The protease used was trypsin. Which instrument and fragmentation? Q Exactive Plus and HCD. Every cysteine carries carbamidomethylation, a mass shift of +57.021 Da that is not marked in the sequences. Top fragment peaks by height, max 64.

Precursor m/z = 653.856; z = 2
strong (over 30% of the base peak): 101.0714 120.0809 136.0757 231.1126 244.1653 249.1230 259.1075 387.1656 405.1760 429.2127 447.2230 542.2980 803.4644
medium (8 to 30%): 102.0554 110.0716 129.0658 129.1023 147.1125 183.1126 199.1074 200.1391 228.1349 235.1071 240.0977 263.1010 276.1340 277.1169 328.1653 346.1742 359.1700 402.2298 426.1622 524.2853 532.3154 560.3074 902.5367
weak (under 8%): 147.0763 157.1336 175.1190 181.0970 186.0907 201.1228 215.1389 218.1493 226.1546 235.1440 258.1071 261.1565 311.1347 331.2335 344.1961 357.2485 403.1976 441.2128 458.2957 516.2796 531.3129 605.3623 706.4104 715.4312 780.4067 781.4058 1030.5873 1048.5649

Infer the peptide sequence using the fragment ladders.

Precursor at m/z 653.856 and 2+, hence neutral mass 1305.697 Da.

Reading from the C-terminal end, the y series starts at water plus a proton (19.018):
y1 147.1125: +128.0947 = K
y2 244.1653: +97.0528 = P
y3 357.2485: +113.0832 = L/I
y4 458.2957: +101.0472 = T
y5 605.3623: +147.0666 = F
y6 706.4104: +101.0481 = T
y7 803.4644: +97.0540 = P
y8 902.5367: +99.0723 = V
y9 1030.5873: +128.0506 = Q
End of the y ladder to MH+: 276.12 = tentatively E + F, order unknown

The b series goes from the N-terminus, and its starting value is a proton (1.007):
b2 277.1169: +276.1096 = tentatively E + F, order unknown
b3 405.1760: +128.0591 = Q

The steps fix (276.1096 Da)QVPTFTLPK, where a mass stands for residues that they leave open. Each L may be isoleucine.

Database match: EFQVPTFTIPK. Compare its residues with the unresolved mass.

Gap 276.1096 -> EF (276.111)
Whole peptide: calculated 1305.697 Da, measured 1305.697.

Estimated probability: 0.99
Annotation: 101.0714 = imm Q, 102.0554 = a1, 120.0809 = imm F, 129.1023 = y1-H2O, 147.1125 = y1, 181.0970 = PT-H2O internal, 199.1074 = PT internal, 200.1391 = QV-CO internal, 215.1389 = TI internal, 226.1546 = y2-H2O, 228.1349 = QV internal, 244.1653 = y2, 249.1230 = a2, 259.1075 = b2-H2O, 276.1340 = FQ internal, 277.1169 = b2, 328.1653 = PTF-H2O internal, 346.1742 = PTF internal, 357.2485 = y3, 387.1656 = b3-H2O, 405.1760 = b3, 447.2230 = PTFT internal, 458.2957 = y4, 560.3074 = PTFTI internal, 605.3623 = y5, 706.4104 = y6, 803.4644 = y7, 902.5367 = y8, 1030.5873 = y9